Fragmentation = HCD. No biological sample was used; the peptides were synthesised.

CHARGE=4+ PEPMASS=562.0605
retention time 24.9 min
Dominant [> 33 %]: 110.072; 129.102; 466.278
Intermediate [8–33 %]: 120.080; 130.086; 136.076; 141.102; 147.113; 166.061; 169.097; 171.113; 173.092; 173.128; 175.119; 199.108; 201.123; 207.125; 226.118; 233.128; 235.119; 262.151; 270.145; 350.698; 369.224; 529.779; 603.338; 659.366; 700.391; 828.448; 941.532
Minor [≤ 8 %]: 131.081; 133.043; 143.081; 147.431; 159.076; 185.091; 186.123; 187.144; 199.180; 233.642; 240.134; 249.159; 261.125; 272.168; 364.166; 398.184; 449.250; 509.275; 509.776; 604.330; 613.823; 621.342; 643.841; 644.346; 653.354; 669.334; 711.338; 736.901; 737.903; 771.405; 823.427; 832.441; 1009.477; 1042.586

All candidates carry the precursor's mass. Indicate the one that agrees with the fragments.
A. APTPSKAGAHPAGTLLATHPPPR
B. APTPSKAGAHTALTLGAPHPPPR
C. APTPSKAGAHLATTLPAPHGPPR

Which one? B, APTPSKAGAHTALTLGAPHPPPR.

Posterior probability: 0.99
Identified fragments: 466.278 (y4); 110.072 (imm. H); 169.097 (b2); 700.391 (y6); 141.102 (a2); 828.448 (y8); 235.119 (internal PH); 171.113 (internal LG); 603.338 (y5); 369.224 (y3); 207.125 (internal PH-CO); 199.108 (internal PT); 659.366 (y20+++); 350.698 (y6++); 226.118 (internal GAP); 941.532 (y9); 270.145 (b3); 173.092 (internal TA); 175.119 (y1); 449.250 (y4-NH3); 233.642 (y4++); 1042.586 (y10); 653.354 (b7); 185.091 (internal PS); 737.903 (b16++); 644.346 (b14-NH3++); 643.841 (b14-H2O++); 272.168 (y2)